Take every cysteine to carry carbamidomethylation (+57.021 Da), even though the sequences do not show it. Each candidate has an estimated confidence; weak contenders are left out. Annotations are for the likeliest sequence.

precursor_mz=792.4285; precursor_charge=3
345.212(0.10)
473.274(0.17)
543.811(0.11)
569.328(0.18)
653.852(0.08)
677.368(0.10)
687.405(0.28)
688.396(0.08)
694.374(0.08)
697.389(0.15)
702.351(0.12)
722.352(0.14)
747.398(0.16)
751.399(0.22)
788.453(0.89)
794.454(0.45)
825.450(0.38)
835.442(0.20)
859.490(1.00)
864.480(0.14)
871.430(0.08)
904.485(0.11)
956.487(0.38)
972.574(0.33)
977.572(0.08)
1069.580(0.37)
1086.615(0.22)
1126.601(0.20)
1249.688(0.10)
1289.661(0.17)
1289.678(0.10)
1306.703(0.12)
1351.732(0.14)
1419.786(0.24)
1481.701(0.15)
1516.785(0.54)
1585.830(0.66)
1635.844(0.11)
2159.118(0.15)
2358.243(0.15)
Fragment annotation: 345.212: y3 +TPK, 473.274: y4 +Q, 687.405: y5 +K[+86.0368], 788.453: y6 +T, 859.490: y7 +A, 972.574: y8 +L, 1086.615: y9 +N, 543.811: y9^2, 1249.688: y10 +Y, 1306.703: y11 +G, 653.852: y11^2, 1419.786: y12 +I, 569.328: b6, 697.389: b7 +Q, 825.450: b8 +Q, 956.487: b9 +M, 1069.580: b10 +I, 1126.601: b11 +G, 1289.661: b12 +Y, 1516.785: b14 +NL, 1289.678: y11-NH3, 2159.118: y19-H2O
Suggested sequence: VVGELAQQMIGYNLATK[+86.0368]QTPK 0.90
Mods: hydroxyisobutyrylation on K17
Molecular formula: C105H175N27O33S
Calculated mass: 2374.2566 Da
Intensity explained: 66%
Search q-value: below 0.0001
Source protein: Succinate--CoA ligase [GDP-forming] subunit beta, mitochondrial (Suclg2, Q9Z2I8)
Position in protein: 113-133
Taxon: Mus musculus
Neutral mass: 2374.264 Da
Stretches of unproven order: V1-A6, T19-K21

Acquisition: The biological material was derived from Mus musculus. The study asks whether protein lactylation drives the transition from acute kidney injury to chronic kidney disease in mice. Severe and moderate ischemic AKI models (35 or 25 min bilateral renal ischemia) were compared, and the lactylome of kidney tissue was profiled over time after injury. The sample: material: kidney. Digestion enzyme: trypsin. The instrument in this experiment was timsTOF Pro. Peaks come from MaxQuant's processed lists, in which most multiply charged fragments are given as 1+.